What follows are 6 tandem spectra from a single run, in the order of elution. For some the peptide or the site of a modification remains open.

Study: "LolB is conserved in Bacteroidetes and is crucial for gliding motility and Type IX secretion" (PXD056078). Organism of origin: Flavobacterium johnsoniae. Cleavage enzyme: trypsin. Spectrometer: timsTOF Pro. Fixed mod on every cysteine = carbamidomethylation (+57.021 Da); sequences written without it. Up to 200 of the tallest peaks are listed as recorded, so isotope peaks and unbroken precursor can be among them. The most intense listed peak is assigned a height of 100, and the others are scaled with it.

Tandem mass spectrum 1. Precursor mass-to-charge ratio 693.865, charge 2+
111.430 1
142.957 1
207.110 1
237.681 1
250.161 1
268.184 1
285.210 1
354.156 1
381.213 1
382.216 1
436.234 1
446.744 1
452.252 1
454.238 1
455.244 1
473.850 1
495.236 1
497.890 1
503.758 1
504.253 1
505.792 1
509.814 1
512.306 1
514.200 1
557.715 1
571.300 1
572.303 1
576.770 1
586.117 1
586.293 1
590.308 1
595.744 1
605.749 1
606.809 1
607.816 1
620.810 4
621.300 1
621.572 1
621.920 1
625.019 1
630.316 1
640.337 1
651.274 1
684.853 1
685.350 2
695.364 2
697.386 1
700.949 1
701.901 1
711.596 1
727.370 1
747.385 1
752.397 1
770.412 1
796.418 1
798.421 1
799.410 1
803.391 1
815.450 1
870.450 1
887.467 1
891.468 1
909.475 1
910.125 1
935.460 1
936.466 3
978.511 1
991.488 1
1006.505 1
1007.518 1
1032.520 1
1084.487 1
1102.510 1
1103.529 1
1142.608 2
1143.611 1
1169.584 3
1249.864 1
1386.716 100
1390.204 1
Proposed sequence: KRPEESAHAYAK
Match probability: 90%
Modified residues: none
Molecular formula: C60H95N19O19
Explained intensity: 83%
Bonds covered: 8 of 11
Assignments: precursor at 1386.716, b11++ at 620.810, b10 at 1169.584, precursor-NH3++ at 685.350, y4 at 452.252, precursor-H2O++ at 684.853, b8 at 935.460, y3 at 381.213, b9 at 1006.505, a9 at 978.511, b7 at 798.421, y10 at 1102.510, b5 at 640.337, b10-NH3++ at 576.770, b9++ at 503.758, y11-NH3++ at 621.300, b6 at 727.370, b9-NH3++ at 495.236, y7 at 747.385, b2 at 285.210, y3 isotope at 382.216

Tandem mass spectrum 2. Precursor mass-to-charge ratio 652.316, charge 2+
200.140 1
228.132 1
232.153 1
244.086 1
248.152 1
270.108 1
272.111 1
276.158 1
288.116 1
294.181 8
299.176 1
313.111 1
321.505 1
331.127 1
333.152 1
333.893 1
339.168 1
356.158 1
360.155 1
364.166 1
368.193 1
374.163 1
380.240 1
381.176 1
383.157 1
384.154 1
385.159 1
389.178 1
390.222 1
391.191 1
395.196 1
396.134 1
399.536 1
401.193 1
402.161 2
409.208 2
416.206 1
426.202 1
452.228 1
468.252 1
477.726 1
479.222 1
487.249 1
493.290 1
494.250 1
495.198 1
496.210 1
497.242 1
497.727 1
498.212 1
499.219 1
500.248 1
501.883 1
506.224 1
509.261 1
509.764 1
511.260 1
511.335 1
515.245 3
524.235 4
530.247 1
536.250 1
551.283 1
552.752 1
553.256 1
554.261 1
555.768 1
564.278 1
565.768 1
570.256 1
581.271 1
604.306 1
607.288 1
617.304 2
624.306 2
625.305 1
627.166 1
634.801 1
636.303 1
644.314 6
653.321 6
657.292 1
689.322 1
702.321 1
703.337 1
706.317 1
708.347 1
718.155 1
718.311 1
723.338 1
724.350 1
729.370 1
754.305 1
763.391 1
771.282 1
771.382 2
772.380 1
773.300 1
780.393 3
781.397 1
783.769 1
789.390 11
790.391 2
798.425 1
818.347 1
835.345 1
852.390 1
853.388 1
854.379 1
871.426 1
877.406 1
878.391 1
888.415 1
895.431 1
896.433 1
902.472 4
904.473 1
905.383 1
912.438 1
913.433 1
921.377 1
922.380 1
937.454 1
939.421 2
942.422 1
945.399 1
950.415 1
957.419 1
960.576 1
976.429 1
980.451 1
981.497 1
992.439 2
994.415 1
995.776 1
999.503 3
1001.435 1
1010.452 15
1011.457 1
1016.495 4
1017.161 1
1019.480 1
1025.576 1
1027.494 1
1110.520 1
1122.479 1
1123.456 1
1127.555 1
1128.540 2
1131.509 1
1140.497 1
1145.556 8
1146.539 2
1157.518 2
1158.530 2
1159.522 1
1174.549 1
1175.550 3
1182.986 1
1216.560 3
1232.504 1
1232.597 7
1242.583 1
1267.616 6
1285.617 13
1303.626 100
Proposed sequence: ASENLHKDDFK
Match probability: 99%
Modified residues: none
Molecular formula: C56H86N16O20
Explained intensity: 66%
Bonds covered: 9 of 10
Assignments: precursor at 1303.626, b9 at 1010.452, y6 at 789.390, y9 at 1145.556, y2 at 294.181, y10 at 1232.597, y4 at 524.235, y7 at 902.472, b5 at 515.245, b7 at 780.393, y9-NH3 at 1128.540, y6-H2O at 771.382, b10 isotope at 1158.530, b10 at 1157.518, y3 at 409.208, b9-H2O at 992.439, y6 isotope at 790.391, b4 at 402.161, a5 at 487.249, y8-NH3++ at 500.248, b4-H2O at 384.154, b9 isotope at 1011.457, b8 at 895.431, y6-H2O isotope at 772.380, y9-H2O++ at 564.278, y6++ at 395.196, int. SEN at 331.127, b3-H2O at 270.108, b10-H2O++ at 570.256, b8-NH3 at 878.391, int. SEN-H2O at 313.111, b10-NH3 at 1140.497, int. NLHK at 493.290, b3 at 288.116, b4-H2O isotope at 385.159, b7 isotope at 781.397, y9-H2O at 1127.555, b8 isotope at 896.433, y4-H2O at 506.224

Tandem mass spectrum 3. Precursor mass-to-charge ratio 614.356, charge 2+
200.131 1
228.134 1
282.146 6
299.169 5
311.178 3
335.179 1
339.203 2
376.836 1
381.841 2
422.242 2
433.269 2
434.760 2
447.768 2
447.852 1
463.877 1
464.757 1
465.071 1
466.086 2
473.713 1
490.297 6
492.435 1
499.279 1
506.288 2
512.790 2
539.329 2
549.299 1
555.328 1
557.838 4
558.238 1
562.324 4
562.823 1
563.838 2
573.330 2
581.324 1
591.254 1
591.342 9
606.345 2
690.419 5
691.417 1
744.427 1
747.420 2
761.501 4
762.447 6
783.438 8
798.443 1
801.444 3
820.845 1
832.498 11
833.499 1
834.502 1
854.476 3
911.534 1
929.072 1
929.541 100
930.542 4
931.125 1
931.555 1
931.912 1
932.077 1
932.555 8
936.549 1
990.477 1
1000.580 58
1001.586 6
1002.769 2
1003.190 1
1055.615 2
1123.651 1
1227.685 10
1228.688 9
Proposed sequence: LNALSAGAEIIR
Match probability: 60%
Assignments: y9 at 929.541, y10 at 1000.580, b3-NH3 at 282.146, y10 isotope at 1001.586, b3 at 299.169, y9 isotope at 930.542, y9-H2O at 911.534, y8-H2O at 798.443, b2 at 228.134, y11-NH3++ at 549.299, b5 at 499.279

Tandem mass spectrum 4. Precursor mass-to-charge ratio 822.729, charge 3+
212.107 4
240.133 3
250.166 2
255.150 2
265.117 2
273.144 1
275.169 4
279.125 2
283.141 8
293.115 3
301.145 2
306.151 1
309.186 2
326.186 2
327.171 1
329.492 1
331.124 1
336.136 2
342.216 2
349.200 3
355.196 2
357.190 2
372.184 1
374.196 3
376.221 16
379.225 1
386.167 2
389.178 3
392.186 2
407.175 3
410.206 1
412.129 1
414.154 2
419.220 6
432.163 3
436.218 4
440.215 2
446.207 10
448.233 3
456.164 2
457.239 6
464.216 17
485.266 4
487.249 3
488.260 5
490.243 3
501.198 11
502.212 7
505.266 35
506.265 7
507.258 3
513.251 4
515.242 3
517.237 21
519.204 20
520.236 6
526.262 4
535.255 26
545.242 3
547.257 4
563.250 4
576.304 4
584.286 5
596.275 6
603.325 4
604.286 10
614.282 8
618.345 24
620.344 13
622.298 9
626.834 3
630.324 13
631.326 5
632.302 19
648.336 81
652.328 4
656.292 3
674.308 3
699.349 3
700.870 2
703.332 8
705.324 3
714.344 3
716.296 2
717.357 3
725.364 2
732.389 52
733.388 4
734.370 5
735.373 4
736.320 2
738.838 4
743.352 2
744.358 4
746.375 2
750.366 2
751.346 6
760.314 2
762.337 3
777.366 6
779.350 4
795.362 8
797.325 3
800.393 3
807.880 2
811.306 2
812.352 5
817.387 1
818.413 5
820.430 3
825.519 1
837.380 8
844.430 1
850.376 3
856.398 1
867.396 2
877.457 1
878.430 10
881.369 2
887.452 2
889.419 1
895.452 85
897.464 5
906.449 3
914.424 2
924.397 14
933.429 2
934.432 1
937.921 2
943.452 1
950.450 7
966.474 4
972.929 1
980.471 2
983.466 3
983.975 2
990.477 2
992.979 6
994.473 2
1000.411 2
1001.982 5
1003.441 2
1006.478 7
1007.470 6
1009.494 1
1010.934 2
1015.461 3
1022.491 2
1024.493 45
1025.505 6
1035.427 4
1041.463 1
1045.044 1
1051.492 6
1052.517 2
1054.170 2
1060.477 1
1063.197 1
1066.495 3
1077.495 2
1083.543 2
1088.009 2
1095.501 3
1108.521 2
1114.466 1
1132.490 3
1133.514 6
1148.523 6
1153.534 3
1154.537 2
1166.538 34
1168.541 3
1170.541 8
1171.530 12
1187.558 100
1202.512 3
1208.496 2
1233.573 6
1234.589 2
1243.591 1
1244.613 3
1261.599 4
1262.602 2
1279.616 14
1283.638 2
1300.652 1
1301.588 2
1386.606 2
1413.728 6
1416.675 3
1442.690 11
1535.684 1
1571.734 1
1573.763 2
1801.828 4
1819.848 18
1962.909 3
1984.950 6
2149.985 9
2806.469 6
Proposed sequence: AGTAYAISTNTDIYEYNLETQK
Match probability: 99%
Modified residues: none
Molecular formula: C108H164N26O40
Explained intensity: 59%
Bonds covered: 15 of 21
Assignments: y9 at 1187.558, y7 at 895.452, b7 at 648.336, y6 at 732.389, y8 at 1024.493, y4 at 505.266, b12 at 1166.538, b6 at 535.255, y5 at 618.345, b6-H2O at 517.237, b5 at 464.216, y3 at 376.221, b13 at 1279.616, a7 at 620.344, b7-H2O at 630.324, b14 at 1442.690, b5-H2O at 446.207, y7-NH3 at 878.430, y9-NH3 at 1170.541, b4-H2O at 283.141, y8-H2O at 1006.478, y4 isotope at 506.265, b10 at 950.450, b12-H2O at 1148.523, b11 at 1051.492, y8 isotope at 1025.505, y17-H2O at 1984.950, y17-H2O++ at 992.979, b9-H2O at 818.413, b7-H2O isotope at 631.326, y17++ at 1001.982, b3-H2O at 212.107, y16++ at 966.474, y6 isotope at 733.388, a5 at 436.218, b13-H2O at 1261.599, y15-NH3 at 1801.828, y2 at 275.169, a6 at 507.258, b8-H2O at 717.357, int. YE at 293.115, y7++ at 448.233, y4-H2O at 487.249, b13-H2O isotope at 1262.602, b4 at 301.145, b10-NH3 at 933.429, y10-NH3 at 1283.638, int. YE-CO at 265.117, y10 at 1300.652, b15 at 1571.734, y7-H2O at 877.457, b10-NH3 isotope at 934.432, int. NTD at 331.124

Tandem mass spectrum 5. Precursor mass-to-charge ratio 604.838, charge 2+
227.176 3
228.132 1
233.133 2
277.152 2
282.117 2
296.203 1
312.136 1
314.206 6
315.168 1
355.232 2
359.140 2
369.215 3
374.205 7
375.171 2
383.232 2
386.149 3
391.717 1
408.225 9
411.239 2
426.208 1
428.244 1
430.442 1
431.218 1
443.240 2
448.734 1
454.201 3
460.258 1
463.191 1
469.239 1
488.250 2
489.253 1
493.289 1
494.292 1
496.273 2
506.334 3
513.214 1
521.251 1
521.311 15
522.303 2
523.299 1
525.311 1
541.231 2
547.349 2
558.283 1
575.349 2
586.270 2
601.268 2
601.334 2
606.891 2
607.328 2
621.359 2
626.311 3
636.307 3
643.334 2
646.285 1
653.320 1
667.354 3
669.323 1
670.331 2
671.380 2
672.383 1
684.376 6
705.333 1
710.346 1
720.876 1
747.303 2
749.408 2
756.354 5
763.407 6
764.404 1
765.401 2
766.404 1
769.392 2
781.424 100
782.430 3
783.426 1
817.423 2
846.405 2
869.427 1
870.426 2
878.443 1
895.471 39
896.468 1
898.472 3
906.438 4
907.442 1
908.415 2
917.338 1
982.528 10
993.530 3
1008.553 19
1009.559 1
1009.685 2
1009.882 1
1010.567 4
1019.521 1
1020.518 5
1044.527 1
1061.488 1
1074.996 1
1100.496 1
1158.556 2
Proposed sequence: SILNPYLFNK
Match probability: 99%
Modified residues: none
Molecular formula: C58H89N13O15
Explained intensity: 59%
Bonds covered: 6 of 9
Assignments: y6 at 781.424, y7 at 895.471, y8 at 1008.553, y4 at 521.311, y3 at 408.225, int. PYL at 374.205, y5 at 684.376, b3 at 314.206, y6 isotope at 782.430, y5-NH3 at 667.354, int. IL at 227.176, int. LNPY at 488.250, y8-NH3++ at 496.273, b3-H2O at 296.203, y7-NH3 at 878.443, int. LNPY isotope at 489.253, y8 isotope at 1009.559, b4 at 428.244, b5 at 525.311, y7 isotope at 896.468

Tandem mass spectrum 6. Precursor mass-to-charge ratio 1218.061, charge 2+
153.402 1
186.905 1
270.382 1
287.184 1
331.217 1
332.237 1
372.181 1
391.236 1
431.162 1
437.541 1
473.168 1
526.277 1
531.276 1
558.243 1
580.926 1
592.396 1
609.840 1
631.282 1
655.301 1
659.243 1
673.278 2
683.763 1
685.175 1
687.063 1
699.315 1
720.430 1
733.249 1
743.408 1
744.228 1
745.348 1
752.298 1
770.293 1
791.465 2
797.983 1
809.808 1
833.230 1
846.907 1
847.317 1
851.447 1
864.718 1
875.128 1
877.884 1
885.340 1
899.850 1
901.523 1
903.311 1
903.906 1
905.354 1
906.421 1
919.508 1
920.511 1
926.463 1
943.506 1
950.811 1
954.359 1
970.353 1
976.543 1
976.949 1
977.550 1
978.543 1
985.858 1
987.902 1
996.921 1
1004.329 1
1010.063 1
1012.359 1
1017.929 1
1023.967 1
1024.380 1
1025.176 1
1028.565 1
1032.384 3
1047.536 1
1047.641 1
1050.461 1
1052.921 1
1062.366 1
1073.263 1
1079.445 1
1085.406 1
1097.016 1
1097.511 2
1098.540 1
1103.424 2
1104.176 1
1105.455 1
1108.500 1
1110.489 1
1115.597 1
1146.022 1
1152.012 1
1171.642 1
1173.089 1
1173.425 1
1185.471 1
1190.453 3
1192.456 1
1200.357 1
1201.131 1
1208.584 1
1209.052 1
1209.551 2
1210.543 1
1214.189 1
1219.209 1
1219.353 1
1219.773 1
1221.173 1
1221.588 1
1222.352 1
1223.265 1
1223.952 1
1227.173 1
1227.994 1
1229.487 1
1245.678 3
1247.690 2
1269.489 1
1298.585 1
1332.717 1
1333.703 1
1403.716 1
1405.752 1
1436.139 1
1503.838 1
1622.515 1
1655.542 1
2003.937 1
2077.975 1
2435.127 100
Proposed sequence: IEEWDDDEASPTAGQAEFIIAK
Match probability: 60%
Assignments: precursor at 2435.127, b8 at 1032.384, y12 at 1245.678, b10 at 1190.453, b9 at 1103.424, precursor-NH3++ at 1209.551, y7 at 791.465, b5 at 673.278, y20++ isotope at 1097.511, y19-NH3++ at 1023.967, y20++ at 1097.016, b9-H2O at 1085.406, y8-H2O at 901.523, b7-H2O at 885.340, y8 at 919.508, y13 at 1332.717, precursor-H2O++ at 1209.052, b11-H2O at 1269.489, y8 isotope at 920.511, b6-H2O at 770.293, y9 at 976.543, y6 at 720.430, b3 at 372.181